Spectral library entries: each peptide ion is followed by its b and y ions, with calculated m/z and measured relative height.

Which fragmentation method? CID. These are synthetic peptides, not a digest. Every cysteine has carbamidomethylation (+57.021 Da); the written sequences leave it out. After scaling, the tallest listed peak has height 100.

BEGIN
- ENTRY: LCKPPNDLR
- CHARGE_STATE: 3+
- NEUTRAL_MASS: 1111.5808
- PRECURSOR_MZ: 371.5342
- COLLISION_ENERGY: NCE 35
m/z,INTENSITY %,ion
175.1190,0.66,y1
250.1385,0.22,b4^2
259.1401,0.17,y4^2
274.1220,7.39,b2
288.2030,25.61,y2
298.6649,0.39,b5^2
307.6665,0.42,y5^2
355.6863,0.79,b6^2
356.1928,8.80,y6^2
402.2169,0.33,b3
403.2299,1.52,y3
413.1998,18.38,b7^2
420.2403,57.47,y7^2
469.7419,0.20,b8^2
499.2697,1.00,b4
500.2556,100.00,y8^2
517.2729,6.67,y4
596.3225,0.07,b5
614.3256,0.92,y5
711.3784,14.33,y6
825.3923,0.04,b7
END

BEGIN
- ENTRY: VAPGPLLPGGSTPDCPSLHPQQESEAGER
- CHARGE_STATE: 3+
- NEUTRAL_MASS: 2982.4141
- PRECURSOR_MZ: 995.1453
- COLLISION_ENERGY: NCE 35
m/z,INTENSITY %,ion
324.6510,1.06,y6^2
325.1870,0.48,b4
361.1830,0.22,y3
422.2398,0.11,b5
432.2201,0.84,y4
453.2016,0.69,y8^2
517.2309,0.49,y9^2
535.3239,1.18,b6
561.2627,0.52,y5
634.2867,0.69,y11^2
648.2947,13.11,y6
648.4079,13.11,b7
690.8287,0.89,y12^2
745.4607,0.74,b8
777.3373,1.09,y7
782.8712,0.83,y14^2
802.4822,0.97,b9
859.5036,1.05,b10
862.8865,10.19,y15^2
920.4000,1.75,y16^2
927.4644,1.31,b19^2
946.5356,2.13,b11
968.9263,4.33,y17^2
975.9907,6.99,b20^2
1019.4502,1.33,y18^2
1033.4545,0.21,y9
1047.5834,0.89,b12
1062.9662,1.82,y19^2
1091.4769,1.64,y20^2
1130.5072,2.71,y10
1168.5140,100.00,y22^2
1168.5706,100.00,b23^2
1212.0867,1.27,b24^2
1225.0560,8.11,y23^2
1259.6631,1.92,b14
1267.5662,1.45,y11
1312.1265,1.38,b26^2
1340.6372,0.39,b27^2
1358.6353,5.51,y26^2
1407.1616,7.00,y27^2
1419.6937,0.26,b15
1442.6802,0.18,y28^2
1467.6823,0.18,y13
1716.8625,0.20,b18
1724.7656,1.40,y15
1853.9214,0.09,b19
1936.8453,0.17,y17
END

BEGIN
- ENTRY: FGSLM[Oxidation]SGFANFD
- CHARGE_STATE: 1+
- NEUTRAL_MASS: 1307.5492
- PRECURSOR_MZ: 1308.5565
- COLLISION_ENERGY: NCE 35
m/z,INTENSITY %,ion
395.1561,0.14,y3
405.2133,1.01,b4
466.1932,0.73,y4
552.2487,5.74,b5
613.2617,1.63,y5
639.2807,8.17,b6
670.2831,3.90,y6
696.3021,6.14,b7
757.3151,21.80,y7
843.3705,16.56,b8
904.3505,20.85,y8
914.4077,29.15,b9
1017.4346,12.37,y9
1028.4506,50.49,b10
1104.4667,12.50,y10
1161.4882,2.61,y11
1175.5190,100.00,b11
END

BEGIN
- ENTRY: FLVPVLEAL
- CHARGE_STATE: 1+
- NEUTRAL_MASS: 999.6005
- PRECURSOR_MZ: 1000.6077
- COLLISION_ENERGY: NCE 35
m/z,INTENSITY %,ion
332.1816,1.37,y3
360.2282,0.84,b3
445.2657,3.27,y4
457.2809,4.38,b4
544.3341,2.02,y5
556.3494,8.55,b5
641.3868,88.23,y6
669.4334,26.17,b6
740.4553,14.98,y7
798.4760,36.04,b7
853.5393,2.44,y8
869.5131,100.00,b8
END

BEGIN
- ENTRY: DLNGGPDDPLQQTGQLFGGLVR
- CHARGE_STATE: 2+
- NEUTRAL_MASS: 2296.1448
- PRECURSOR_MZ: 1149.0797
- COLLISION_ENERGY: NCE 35
m/z,INTENSITY %,ion
343.1612,0.28,b3
387.2714,1.73,y3
400.1827,0.83,b4
444.2929,6.02,y4
457.2041,2.29,b5
501.3144,39.14,y5
554.2569,0.62,b6
588.3302,0.41,y11^2
648.3828,46.39,y6
652.3595,5.38,y12^2
669.2839,5.35,b7
757.4279,13.89,y14^2
761.4669,38.16,y7
784.3108,19.96,b8
814.9414,3.10,y15^2
872.4548,1.94,y16^2
881.3635,1.04,b9
889.5254,12.39,y8
920.9813,59.33,y17^2
946.5469,56.10,y9
949.4919,32.64,y18^2
978.0027,67.97,y19^2
994.4476,16.27,b10
1035.0242,38.40,y20^2
1047.5946,63.72,y10
1091.5662,5.46,y21^2
1122.5062,21.74,b11
1175.6531,64.01,y11
1250.5648,15.45,b12
1303.7117,49.58,y12
1351.6124,10.99,b13
1408.6339,2.71,b14
1416.7958,4.08,y13
1513.8485,100.00,y14
1536.6925,9.52,b15
1628.8755,21.88,y15
1649.7766,13.43,b16
1743.9025,2.13,y16
1796.8450,13.56,b17
1840.9552,4.05,y17
1853.8665,2.78,b18
1897.9767,1.10,y18
1910.8879,1.23,b19
1954.9982,1.02,y19
END

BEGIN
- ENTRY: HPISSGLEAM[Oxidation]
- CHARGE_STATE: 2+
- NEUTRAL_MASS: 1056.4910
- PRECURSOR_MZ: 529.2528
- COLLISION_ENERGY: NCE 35
m/z,INTENSITY %,ion
166.0532,33.06,y1
235.1190,12.90,b2
237.0903,7.61,y2
290.1479,0.17,b6^2
346.6899,0.44,b7^2
348.2030,5.23,b3
366.1329,20.36,y3
411.2112,1.96,b8^2
435.2350,1.56,b4
446.7298,11.90,b9^2
479.2170,3.10,y4
522.2671,2.67,b5
536.2385,0.73,y5
579.2885,1.57,b6
623.2705,1.53,y6
692.3726,33.40,b7
710.3026,2.27,y7
821.4152,9.77,b8
823.3866,2.16,y8
892.4523,100.00,b9
920.4393,0.13,y9
END

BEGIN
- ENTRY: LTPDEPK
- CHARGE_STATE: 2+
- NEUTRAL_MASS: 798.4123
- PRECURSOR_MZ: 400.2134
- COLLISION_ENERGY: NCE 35
m/z,INTENSITY %,ion
147.1128,1.15,y1
215.1390,49.56,b2
244.1656,14.33,y2
293.1476,39.62,y5^2
312.1918,0.99,b3
343.6714,9.99,y6^2
373.2082,6.30,y3
427.2187,0.58,b4
488.2351,0.47,y4
556.2613,5.54,b5
585.2878,100.00,y5
653.3141,0.63,b6
686.3356,1.21,y6
END

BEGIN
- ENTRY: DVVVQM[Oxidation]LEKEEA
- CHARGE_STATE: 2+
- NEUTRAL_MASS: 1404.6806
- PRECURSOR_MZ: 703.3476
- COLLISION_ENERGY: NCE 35
m/z,INTENSITY %,ion
215.1026,0.97,b2
219.0975,0.87,y2
314.1711,2.93,b3
348.1401,1.08,y3
413.2395,2.86,b4
433.2022,0.06,y7^2
476.2351,3.63,y4
497.2315,0.40,y8^2
529.7812,11.79,b9^2
541.2980,1.03,b5
546.7657,0.26,y9^2
594.3025,73.14,b10^2
596.2999,2.66,y10^2
605.2777,1.32,y5
645.8341,14.26,y11^2
658.8237,100.00,b11^2
688.3334,1.54,b6
718.3618,0.64,y6
801.4175,3.75,b7
865.3972,0.89,y7
930.4601,18.63,b8
993.4557,1.43,y8
1058.5551,16.42,b9
1092.5242,1.20,y9
1187.5977,15.97,b10
1191.5925,0.46,y10
1290.6610,0.01,y11
1316.6403,0.16,b11
END

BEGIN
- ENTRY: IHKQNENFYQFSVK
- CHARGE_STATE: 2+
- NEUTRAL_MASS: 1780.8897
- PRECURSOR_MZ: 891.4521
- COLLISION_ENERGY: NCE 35
m/z,INTENSITY %,ion
251.1503,2.31,b2
333.2133,4.26,y3
379.2452,4.47,b3
432.7198,0.06,b7^2
480.2816,6.91,y4
506.2540,0.10,b8^2
507.3038,6.86,b4
581.2824,0.85,y9^2
587.7856,0.97,b9^2
608.3402,5.61,y5
621.3467,2.76,b5
638.3038,0.79,y10^2
651.8149,0.11,b10^2
702.3331,2.73,y11^2
725.3491,2.56,b11^2
750.3893,6.60,b6
766.3806,100.00,y12^2
768.8651,2.32,b12^2
771.4036,9.05,y6
818.3994,10.86,b13^2
834.9101,32.42,y13^2
864.4323,6.22,b7
918.4720,5.04,y7
1011.5007,4.90,b8
1032.5149,14.79,y8
1161.5575,8.25,y9
1174.5640,7.85,b9
1275.6005,21.26,y10
1302.6226,6.60,b10
1403.6591,23.17,y11
1449.6909,5.91,b11
1531.7540,17.04,y12
1536.7230,1.98,b12
1635.7914,0.78,b13
END

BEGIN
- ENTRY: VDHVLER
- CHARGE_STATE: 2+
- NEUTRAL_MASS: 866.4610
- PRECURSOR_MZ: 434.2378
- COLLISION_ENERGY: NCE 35
m/z,INTENSITY %,ion
175.1190,14.60,y1
215.1026,4.90,b2
226.1186,5.09,b4^2
304.1616,5.57,y2
327.1901,100.00,y5^2
347.1819,1.65,b6^2
352.1616,23.75,b3
384.7036,29.71,y6^2
417.2456,48.24,y3
451.2299,9.96,b4
516.3140,33.33,y4
564.3140,3.05,b5
653.3729,18.64,y5
693.3566,7.58,b6
768.3999,4.08,y6
END